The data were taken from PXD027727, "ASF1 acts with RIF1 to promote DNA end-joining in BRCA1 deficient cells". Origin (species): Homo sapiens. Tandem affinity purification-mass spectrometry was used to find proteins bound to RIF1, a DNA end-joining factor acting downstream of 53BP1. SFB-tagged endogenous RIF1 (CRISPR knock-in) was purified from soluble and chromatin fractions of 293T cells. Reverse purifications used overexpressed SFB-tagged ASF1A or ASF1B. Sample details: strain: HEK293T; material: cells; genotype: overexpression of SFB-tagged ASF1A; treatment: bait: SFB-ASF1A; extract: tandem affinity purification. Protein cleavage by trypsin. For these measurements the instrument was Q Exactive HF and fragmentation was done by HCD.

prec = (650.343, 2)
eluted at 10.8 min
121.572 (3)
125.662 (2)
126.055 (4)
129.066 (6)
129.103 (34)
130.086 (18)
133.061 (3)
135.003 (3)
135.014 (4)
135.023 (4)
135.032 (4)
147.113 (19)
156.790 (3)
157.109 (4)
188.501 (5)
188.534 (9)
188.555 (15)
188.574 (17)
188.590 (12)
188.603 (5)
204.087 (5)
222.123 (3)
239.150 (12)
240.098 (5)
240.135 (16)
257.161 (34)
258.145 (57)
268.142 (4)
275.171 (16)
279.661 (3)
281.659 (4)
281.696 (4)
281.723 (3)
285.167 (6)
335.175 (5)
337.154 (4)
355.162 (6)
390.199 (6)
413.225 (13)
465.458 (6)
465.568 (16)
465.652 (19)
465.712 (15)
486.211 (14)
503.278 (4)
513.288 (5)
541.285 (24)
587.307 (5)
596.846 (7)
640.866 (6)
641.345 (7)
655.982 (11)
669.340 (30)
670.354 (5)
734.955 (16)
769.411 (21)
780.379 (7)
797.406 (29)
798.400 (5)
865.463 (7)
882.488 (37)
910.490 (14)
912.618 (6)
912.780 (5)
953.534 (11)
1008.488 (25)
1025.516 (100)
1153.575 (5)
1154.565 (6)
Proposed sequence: RQQQQQLDQK
ID confidence: 99%
Other possibilities: none
Elemental formula: C52H90N20O19
Monoisotopic mass: 1298.6691 Da
Bonds covered: 8 of 9
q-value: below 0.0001
Organism: Homo sapiens
Precursor neutral mass: 1298.671 Da
Stretches of unproven order: R1-Q2
Labelled peaks:
1025.516 → b8
258.145 → y2-NH3
882.488 → a7
129.103 → y1-H2O
257.161 → y2-H2O
669.340 → b5
797.406 → b6
1008.488 → b8-NH3
541.285 → b4
769.411 → a6
147.113 → y1
130.086 → y1-NH3
275.171 → y2
910.490 → b7
413.225 → b3
641.345 → p-H2O(2+)
780.379 → b6-NH3
390.199 → y3
285.167 → b2
513.288 → a4
335.175 → b5(2+)
1153.575 → b9
503.278 → y4
268.142 → b2-NH3